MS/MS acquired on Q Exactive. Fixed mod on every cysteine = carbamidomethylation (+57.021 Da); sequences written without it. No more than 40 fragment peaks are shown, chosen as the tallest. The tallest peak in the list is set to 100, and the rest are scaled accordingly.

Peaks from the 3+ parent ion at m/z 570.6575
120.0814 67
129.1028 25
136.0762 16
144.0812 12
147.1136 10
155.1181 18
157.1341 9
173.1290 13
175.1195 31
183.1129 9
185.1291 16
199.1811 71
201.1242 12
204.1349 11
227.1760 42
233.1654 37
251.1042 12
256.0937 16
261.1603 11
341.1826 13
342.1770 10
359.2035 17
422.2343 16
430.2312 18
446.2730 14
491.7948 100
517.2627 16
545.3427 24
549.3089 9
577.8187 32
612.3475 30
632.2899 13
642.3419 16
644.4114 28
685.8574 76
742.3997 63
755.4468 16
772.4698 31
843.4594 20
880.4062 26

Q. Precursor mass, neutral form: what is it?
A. The calculation (m/z − 1.00728) × 3 returns 1708.951 Da.

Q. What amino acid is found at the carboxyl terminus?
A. Arginine, written R.

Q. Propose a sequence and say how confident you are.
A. {"LLISEGN[+0.9840]TLRPGVPSR": "99%"}

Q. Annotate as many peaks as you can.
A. int IS-CO = 173.1290; y1+ = 175.1195; int IS-H2O = 183.1129; a2+ = 199.1811; int IS = 201.1242; b2+ = 227.1760; int GVPS = 341.1826; y3-NH3+ = 342.1770; y3+ = 359.2035; y9++ = 491.7948; y10++ = 549.3089; y11++ = 577.8187; y6+ = 612.3475; y12++ = 642.3419; y13++ = 685.8574; y14++ = 742.3997

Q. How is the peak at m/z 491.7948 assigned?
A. m/z 491.7948, ion y9++, the last 9 residues (TLRPGVPSR), charge 2+.

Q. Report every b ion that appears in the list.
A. b2.